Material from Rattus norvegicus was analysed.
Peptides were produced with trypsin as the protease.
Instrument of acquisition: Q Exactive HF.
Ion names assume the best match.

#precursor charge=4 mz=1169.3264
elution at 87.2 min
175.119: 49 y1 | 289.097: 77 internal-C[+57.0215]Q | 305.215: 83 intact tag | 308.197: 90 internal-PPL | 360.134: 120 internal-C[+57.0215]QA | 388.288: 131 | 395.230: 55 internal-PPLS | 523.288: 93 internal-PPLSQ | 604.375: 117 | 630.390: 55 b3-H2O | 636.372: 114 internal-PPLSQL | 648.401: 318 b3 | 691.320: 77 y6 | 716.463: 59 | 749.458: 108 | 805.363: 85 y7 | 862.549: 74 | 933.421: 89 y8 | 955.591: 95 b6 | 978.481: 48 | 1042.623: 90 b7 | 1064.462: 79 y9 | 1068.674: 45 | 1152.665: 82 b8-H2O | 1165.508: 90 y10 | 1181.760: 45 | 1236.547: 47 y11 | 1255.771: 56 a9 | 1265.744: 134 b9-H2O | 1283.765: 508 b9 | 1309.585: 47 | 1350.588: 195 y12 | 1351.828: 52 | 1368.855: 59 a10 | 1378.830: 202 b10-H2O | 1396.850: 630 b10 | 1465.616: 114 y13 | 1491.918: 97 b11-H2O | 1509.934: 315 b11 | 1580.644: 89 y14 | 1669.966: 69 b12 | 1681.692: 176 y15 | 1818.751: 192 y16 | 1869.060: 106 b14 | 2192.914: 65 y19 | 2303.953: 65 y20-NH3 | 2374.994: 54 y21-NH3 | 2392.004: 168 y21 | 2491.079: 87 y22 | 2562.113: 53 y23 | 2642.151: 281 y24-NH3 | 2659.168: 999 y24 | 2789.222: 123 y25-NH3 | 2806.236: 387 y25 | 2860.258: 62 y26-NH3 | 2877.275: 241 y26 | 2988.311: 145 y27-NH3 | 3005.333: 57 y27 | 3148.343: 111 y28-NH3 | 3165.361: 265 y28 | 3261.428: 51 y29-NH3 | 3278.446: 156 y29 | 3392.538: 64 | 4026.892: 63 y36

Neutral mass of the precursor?
Result 4673.276 Da; calc: (m/z − 1.00728) × 4.

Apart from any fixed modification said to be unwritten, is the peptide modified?
Yep: a TMTpro tag on K3, carbamidomethylation on C12, carbamidomethylation on C21 and carbamidomethylation on C37.

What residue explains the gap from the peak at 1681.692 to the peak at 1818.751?
The peaks are 137.059 apart, matching histidine (H) with residue mass 137.059.

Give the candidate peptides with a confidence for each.
NTK[+304.2071]PPLSQLLIC[+57.0215]QAFPAVAQC[+57.0215]TLHTDDNATMQNGGEC[+57.0215]LR
Posterior probability: 0.99
Close rivals: n/a

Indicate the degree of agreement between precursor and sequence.
The calculated value is m/z 1169.3269, and the resulting error is -0.4 ppm.

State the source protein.
Importin 9 (Ipo9, D4A857), residues 680 to 718.

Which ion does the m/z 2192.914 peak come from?
The identity of the m/z 2192.914 peak is y19: the last 19 residues (CTLHTDDNATMQNGGECLR), charge 1+.